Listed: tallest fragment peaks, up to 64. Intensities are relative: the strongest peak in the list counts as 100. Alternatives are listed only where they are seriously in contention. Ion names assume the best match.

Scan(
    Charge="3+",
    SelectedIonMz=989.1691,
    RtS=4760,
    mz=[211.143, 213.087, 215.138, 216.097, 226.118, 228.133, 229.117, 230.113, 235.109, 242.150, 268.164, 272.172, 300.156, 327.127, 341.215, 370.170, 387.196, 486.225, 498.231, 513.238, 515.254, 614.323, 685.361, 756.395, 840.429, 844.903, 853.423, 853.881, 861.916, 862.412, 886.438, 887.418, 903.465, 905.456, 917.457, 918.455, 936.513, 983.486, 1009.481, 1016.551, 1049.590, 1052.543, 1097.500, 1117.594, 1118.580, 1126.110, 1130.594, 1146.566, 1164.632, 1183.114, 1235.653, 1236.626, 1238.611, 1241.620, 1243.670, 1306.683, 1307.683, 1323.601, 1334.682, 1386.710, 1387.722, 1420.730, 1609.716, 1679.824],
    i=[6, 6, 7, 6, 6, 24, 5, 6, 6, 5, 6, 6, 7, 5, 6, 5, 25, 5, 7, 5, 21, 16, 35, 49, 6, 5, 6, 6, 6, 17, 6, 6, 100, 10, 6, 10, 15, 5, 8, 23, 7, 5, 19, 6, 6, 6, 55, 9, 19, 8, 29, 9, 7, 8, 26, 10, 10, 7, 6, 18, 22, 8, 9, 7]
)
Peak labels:
387.196  y3
515.254  y4
614.323  y5
685.361  y6
756.395  y7
903.465  y8
1016.551  y9
1130.594  y10
1243.670  y11
1126.110  y20++
1183.114  y21++
300.156  b3
1097.500  b9
1323.601  b11
1609.716  b14
861.916  b15++
918.455  b16++
370.170  y3-NH3
498.231  y4-NH3
886.438  y8-NH3
1117.594  y20-NH3++
983.486  precursor-NH3+++
213.087  internal-PD
216.097  internal-TN
226.118  internal-QP
228.133  internal-NL
242.150  internal-AAV
327.127  internal-DNP
341.215  internal-NLL
Peptide call: GIEWDNPERPEATNLLNIFAAVQPDR, probability 0.99
PTMs: none
Molecular formula: C131H201N37O42
Theoretical neutral mass: 2964.4730 Da
Explained intensity: 62%
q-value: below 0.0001
Protein: tryptophan--tRNA ligase (PTTT1_LOCUS19520, A0A8J9X460)
Protein positions: 255-280
Taxon: Phaeodactylum tricornutum
Measured neutral mass: 2964.485 Da

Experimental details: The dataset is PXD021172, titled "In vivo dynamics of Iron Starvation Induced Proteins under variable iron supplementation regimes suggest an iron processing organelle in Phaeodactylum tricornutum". The sample under study is from Phaeodactylum tricornutum. Sample details: material: cells. Proteins were digested with trypsin. Acquired on Q Exactive Plus.